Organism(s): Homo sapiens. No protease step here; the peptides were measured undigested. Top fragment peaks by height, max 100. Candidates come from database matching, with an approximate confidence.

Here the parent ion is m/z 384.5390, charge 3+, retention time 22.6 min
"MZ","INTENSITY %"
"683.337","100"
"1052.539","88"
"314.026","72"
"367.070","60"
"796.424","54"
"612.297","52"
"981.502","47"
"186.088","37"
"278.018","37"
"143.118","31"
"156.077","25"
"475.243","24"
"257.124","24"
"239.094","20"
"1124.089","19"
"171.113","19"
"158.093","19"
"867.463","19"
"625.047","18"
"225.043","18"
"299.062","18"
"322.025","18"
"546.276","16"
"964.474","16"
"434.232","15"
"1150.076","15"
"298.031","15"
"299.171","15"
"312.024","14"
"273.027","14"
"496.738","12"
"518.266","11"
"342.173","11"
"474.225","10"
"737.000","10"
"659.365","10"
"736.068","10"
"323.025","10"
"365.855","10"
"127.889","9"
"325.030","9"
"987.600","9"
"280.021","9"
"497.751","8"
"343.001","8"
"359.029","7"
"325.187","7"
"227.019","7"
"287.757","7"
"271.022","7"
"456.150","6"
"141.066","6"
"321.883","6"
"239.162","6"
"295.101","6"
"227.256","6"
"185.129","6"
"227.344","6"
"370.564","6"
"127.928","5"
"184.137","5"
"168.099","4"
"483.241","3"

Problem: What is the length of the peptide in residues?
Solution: Length: 10 residues.

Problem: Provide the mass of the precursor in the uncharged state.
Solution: 1150.595 Da, i.e. (m/z − 1.00728) × 3.

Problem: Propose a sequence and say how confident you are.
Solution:
1. VANALAHRYH, 99%

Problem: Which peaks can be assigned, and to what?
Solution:
156.077 → y1
475.243 → y3
612.297 → y4
683.337 → y5
342.173 → y5++
796.424 → y6
867.463 → y7
434.232 → y7++
981.502 → y8
1052.539 → y9
171.113 → b2
964.474 → y8-NH3
518.266 → y9-NH3++
659.365 → b7-H2O
143.118 → a2
158.093 → internal AN-CO
185.129 → internal AL
186.088 → internal AN
257.124 → internal ANA
299.171 → internal NAL

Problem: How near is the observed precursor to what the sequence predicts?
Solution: Error in ppm: -3.8 (calculated m/z 384.5405).

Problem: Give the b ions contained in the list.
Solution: b2.

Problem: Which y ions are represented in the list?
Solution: y1, y3, y4, y5, y6, y7, y8 and y9.

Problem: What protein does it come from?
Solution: Hemoglobin fetal subunit beta (P02081, Bos taurus), residues 136 to 145 (not unique: other genes encoding it, 1).